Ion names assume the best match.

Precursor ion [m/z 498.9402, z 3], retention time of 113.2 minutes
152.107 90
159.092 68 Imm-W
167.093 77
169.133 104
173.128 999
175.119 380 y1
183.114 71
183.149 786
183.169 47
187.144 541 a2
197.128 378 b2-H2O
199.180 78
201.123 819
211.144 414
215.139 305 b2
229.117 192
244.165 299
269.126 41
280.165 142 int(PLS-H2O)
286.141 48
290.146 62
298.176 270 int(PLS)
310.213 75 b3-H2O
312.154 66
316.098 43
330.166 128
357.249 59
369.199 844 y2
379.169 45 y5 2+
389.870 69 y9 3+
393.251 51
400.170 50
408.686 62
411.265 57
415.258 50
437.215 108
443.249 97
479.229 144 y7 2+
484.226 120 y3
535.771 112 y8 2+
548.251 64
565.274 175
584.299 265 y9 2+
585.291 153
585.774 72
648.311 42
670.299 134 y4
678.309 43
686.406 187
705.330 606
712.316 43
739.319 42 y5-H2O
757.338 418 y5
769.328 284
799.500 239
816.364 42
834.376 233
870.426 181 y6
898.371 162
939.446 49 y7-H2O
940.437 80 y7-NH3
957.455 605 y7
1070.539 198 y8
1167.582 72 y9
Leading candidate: LTLPLSLSWDH[Carbamidomethyl]R
Match confidence: 90%
PTMs: carbamidomethylation on H11 | Chemical formula: C68H107N19O19 | Calculated mass: 1493.7991 Da | Precursor error: -0.2 ppm | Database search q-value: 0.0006 | Protein match: Acetyltransferase component of pyruvate dehydrogenase complex (aceF, Q1LP43) | Order taken from the database: L1-T2

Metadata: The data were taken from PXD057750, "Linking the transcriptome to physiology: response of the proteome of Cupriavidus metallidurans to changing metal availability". The specimen is from Cupriavidus metallidurans CH34. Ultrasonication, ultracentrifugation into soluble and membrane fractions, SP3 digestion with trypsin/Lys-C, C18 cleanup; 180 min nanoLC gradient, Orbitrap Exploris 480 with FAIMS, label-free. Experimental condition: medium: Tris-buffered mineral salt medium with sodium gluconate. The digesting enzyme was trypsin. MS instrument: Orbitrap Exploris 480 | fragmentation: HCD.